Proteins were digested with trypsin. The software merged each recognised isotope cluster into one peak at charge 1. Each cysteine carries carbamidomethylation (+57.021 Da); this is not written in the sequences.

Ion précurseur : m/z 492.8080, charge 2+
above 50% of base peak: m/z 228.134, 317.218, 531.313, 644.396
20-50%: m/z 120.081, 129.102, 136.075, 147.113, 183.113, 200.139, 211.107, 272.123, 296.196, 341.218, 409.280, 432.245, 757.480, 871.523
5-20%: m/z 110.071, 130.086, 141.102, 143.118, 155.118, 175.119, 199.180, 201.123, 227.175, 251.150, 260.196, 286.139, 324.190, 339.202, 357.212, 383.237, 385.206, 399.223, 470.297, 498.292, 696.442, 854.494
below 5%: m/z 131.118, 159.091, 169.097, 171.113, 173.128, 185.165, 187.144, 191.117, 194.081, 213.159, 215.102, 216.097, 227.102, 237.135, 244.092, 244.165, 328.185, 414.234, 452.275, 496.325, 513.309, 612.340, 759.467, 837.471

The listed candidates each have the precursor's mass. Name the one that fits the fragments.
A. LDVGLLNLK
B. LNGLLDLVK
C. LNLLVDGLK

Candidate C: LNLLVDGLK. Matched ions (b and y): 7 for A, 4 for B and 10 for C.

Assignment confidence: very high, 99%
Assignments:
y1-H2O 129.102
y1-NH3 130.086
internal GL-CO 143.118
y1 147.113
internal GL 171.113
internal LV-CO 185.165
internal LL-CO 199.180
a2 200.139
b2-NH3 211.107
internal LV 213.159
internal VD 215.102
internal LL 227.175
b2 228.134
y2 260.196
internal VDG 272.123
internal DGL 286.139
y3 317.218
b3-NH3 324.190
internal LVD 328.185
b3 341.218
internal LVDG 385.206
y4-H2O 414.234
y4 432.245
y5 531.313
y6 644.396
y7 757.480
y8-NH3 854.494
y8 871.523